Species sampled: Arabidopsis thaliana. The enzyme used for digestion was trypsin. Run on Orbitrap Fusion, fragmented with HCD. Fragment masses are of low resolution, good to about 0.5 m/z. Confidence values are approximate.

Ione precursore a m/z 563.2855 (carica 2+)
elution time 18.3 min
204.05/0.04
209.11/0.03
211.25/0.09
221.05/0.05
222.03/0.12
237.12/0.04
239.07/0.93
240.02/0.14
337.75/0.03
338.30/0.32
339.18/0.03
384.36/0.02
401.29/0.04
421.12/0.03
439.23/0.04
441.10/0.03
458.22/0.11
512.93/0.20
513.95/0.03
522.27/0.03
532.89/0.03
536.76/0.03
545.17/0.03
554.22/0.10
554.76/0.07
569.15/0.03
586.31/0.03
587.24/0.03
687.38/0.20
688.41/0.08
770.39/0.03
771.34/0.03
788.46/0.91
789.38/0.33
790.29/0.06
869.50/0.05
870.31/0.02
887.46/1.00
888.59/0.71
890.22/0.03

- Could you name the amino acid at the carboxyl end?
  R, arginine.

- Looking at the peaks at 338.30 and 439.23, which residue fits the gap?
  They sit 100.93 apart, and that matches threonine (T) (residue mass 101.05).

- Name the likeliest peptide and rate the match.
  THVTTQGPER - 0.99

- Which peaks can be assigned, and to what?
  y8 at 887.46; b2 at 239.07; y7 at 788.46; y8 M+1 at 888.59; y7 M+1 at 789.38; b3 at 338.30; y9++ at 512.93; y6 at 687.38; y4 at 458.22; p-H2O++ at 554.22; a2 at 211.25; y6 M+1 at 688.41; b2-H2O at 221.05; y8-H2O at 869.50; b4 at 439.23; y3 at 401.29; y7-H2O at 770.39; b5-H2O at 522.27; y5 at 586.31; y8-H2O M+1 at 870.31

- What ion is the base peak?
  m/z 887.46 is assigned as y8, that is, the last 8 residues (VTTQGPER), charge 1+.